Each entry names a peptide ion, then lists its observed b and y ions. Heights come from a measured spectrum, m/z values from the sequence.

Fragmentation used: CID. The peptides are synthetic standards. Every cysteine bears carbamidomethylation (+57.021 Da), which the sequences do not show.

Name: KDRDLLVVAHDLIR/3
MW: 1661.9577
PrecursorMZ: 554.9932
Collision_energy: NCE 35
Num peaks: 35
175.119 11 y1
201.147 3 y3²⁺
244.129 10 b2
258.132 2 b4²⁺
288.203 7 y2
314.674 2 b5²⁺
327.190 54 y5²⁺
362.709 41 y6²⁺
371.216 17 b6²⁺
400.230 5 b3
401.287 30 y3
412.243 36 y7²⁺
420.751 64 b7²⁺
461.777 21 y8²⁺
470.285 36 b8²⁺
505.803 20 b9²⁺
515.257 17 b4
516.314 71 y4
518.319 12 y9²⁺
574.861 27 y10²⁺
628.341 8 b5
631.846 19 b11²⁺
632.375 18 y11²⁺
653.373 100 y5
688.388 16 b12²⁺
710.425 22 y12²⁺
724.410 81 y6
741.425 22 b6
744.930 33 b13²⁺
767.939 27 y13²⁺
823.478 47 y7
840.494 38 b7
922.547 8 y8
939.562 14 b8
1010.599 18 b9

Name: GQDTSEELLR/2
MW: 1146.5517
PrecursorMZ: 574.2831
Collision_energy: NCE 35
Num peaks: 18
175.119 9 y1
186.087 16 b2
288.203 20 y2
301.114 13 b3
401.287 15 y3
402.162 23 b4
481.743 2 y8²⁺
489.194 9 b5
530.330 18 y4
545.772 2 y9²⁺
618.237 6 b6
659.372 23 y5
746.404 45 y6
747.279 21 b7
847.452 39 y7
860.363 13 b8
962.479 100 y8
973.447 21 b9

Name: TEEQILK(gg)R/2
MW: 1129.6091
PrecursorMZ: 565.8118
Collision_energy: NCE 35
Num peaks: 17
175.119 7 y1
231.098 19 b2
322.216 2 y4²⁺
360.140 14 b3
386.245 1 y5²⁺
417.257 54 y2
450.767 27 y6²⁺
478.756 4 b7²⁺
488.199 24 b4
515.288 8 y7²⁺
530.341 100 y3
601.283 29 b5
643.425 39 y4
714.367 14 b6
771.484 29 y5
900.526 29 y6
956.505 13 b7

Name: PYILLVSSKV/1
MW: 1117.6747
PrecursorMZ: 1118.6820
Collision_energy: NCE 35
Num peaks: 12
374.207 23 b3
420.245 2 y4
487.292 39 b4
519.314 10 y5
600.376 86 b5
632.398 6 y6
699.444 100 b6
745.482 9 y7
786.476 40 b7
858.566 5 y8
873.508 28 b8
1001.603 79 b9